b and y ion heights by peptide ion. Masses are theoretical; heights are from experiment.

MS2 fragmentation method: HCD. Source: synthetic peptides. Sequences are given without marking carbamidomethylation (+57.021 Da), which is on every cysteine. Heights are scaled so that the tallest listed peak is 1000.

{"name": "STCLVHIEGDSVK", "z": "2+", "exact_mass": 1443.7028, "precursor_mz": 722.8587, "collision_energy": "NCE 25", "moz": [147.113,189.087,246.181,333.213,349.118,442.727,448.240,462.202,492.261,505.262,548.803,556.756,561.270,600.272,628.819,634.304,679.343,698.329,747.388,811.413,884.447,940.456,983.516,997.477,1096.600,1112.504,1199.536,1256.630,1298.604], "abundance": [190,40,40,280,210,70,20,340,30,160,50,20,170,40,480,280,100,240,310,190,1000,140,370,20,130,200,80,70,80], "ion": ["y1","b2","y2","y3","b3","y8^2","y4","b4","y9^2","y5","y10^2","b10^2","b5","b11^2","y11^2","y6","y12^2","b6","y7","b7","y8","b8","y9","b9","y10","b10","b11","y11","b12"]}

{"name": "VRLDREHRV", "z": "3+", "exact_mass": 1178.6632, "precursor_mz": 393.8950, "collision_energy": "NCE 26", "moz": [320.698,348.699,385.219,411.246,453.749,462.754,484.288,540.289], "abundance": [429,1000,429,429,571,857,714,286], "ion": ["b5^2","y5^2","b6^2","y3","b7^2","y7^2","b4","y4"]}

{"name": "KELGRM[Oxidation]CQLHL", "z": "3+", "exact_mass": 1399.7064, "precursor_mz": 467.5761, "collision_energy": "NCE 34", "moz": [132.102,258.145,269.161,371.229,382.245,428.250,510.242,515.750,566.784,572.292,635.313,636.813,670.334], "abundance": [333,62,1000,37,86,12,185,148,136,284,37,309,49], "ion": ["y1","b2","y2","b3","y3","b4","b8^2","y8^2","b9^2","y9^2","b10^2","y10^2","y5"]}